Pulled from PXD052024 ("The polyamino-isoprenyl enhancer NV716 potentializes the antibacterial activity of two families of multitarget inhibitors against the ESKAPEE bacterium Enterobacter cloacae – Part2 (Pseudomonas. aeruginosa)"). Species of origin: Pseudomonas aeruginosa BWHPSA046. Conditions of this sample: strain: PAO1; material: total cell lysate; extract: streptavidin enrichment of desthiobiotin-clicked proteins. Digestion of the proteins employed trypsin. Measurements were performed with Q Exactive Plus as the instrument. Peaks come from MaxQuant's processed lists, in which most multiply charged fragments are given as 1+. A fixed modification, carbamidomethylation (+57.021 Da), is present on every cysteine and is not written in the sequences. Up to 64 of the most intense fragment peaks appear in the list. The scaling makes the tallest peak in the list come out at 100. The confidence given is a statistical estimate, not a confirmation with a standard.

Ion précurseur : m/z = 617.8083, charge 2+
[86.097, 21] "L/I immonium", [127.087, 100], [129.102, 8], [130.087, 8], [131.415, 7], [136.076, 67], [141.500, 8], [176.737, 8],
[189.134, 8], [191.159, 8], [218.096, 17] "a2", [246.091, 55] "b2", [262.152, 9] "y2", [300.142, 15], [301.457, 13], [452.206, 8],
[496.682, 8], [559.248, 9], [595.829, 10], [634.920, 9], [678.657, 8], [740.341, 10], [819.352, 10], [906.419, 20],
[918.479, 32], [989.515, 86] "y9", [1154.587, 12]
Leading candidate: MNSLPEISTSR
ID confidence: toss-up